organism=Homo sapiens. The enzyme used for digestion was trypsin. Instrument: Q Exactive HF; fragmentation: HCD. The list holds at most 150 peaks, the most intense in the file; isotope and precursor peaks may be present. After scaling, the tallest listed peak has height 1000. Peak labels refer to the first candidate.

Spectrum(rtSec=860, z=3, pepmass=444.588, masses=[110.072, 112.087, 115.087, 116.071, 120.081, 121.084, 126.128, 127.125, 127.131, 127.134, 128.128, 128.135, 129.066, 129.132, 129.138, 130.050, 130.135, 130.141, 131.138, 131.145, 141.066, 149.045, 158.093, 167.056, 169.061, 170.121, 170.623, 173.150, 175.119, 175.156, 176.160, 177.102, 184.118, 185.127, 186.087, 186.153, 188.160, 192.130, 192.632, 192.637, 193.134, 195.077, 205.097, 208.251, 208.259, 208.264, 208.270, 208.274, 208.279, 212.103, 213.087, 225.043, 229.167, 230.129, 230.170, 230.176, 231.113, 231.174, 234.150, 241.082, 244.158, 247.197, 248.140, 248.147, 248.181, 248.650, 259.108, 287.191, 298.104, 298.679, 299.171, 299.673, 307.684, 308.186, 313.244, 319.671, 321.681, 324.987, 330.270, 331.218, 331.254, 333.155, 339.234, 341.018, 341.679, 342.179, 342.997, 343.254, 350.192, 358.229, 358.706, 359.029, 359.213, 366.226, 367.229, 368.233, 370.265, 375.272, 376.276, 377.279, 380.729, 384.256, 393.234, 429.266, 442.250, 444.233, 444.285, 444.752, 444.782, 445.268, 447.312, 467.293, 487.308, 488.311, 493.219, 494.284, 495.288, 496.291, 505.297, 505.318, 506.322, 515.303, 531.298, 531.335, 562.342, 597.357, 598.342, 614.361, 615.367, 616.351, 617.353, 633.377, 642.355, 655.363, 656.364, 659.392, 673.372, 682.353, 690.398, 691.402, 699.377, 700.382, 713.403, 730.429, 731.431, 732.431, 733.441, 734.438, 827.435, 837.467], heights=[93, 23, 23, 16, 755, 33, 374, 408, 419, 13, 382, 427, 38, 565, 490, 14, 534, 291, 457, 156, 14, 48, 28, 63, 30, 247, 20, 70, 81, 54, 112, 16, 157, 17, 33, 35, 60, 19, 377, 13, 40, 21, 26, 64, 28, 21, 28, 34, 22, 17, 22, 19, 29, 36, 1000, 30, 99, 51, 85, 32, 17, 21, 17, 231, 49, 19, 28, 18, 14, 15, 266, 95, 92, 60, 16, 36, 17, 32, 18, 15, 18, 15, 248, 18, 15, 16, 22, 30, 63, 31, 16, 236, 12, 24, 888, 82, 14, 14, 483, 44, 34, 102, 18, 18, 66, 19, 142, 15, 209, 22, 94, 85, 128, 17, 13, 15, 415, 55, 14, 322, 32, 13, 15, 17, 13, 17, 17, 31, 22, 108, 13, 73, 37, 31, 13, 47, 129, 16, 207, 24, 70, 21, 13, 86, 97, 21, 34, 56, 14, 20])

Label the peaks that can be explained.
y1 +K(tmt) 376.276, y2 +E 505.318, y3 +Q 633.377, y4 +G 690.398, y5 +F 837.467, b1 +(tmt)-H 367.229, b1²⁺ 184.118, b2 +Q 495.288, b2²⁺ 248.147, b3 +F 642.355, b3²⁺ 321.681, b4 +G 699.377, b4²⁺ 350.192, b5 +Q 827.435, y2-H2O 487.308, y2-H2O²⁺ 244.158, y3-H2O 615.367, y3-NH3 616.351, y4-NH3 673.372, b4-NH3 682.353, b4-NH3²⁺ 341.679, a1 339.234, a2 467.293, a3 614.361, int GQ-CO 158.093, int FG-CO 177.102, int GQ 186.087, int FG 205.097, int QFG 333.155, immonium H 110.072, immonium F 120.081, cleaved tag 230.170, tag reporter 126.128, tag reporter 127.125, tag reporter 127.131, tag reporter 127.134, tag reporter 128.128, tag reporter 128.135, tag reporter 129.132, tag reporter 129.138, tag reporter 130.135, tag reporter 130.141, tag reporter 131.138, tag reporter 131.145, immonium F iso1 121.084, cleaved tag iso1 231.174, b2²⁺ iso1 248.650, b1 iso1 368.233, y1 iso1 377.279, y2-H2O iso1 488.311, b2 iso1 496.291, y2 iso1 506.322, y3-NH3 iso1 617.353, y4 iso1 691.402, b4 iso1 700.382

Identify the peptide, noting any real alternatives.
{"(tmt)-HQFGQEK(tmt)": 0.99}

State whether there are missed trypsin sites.
Zero.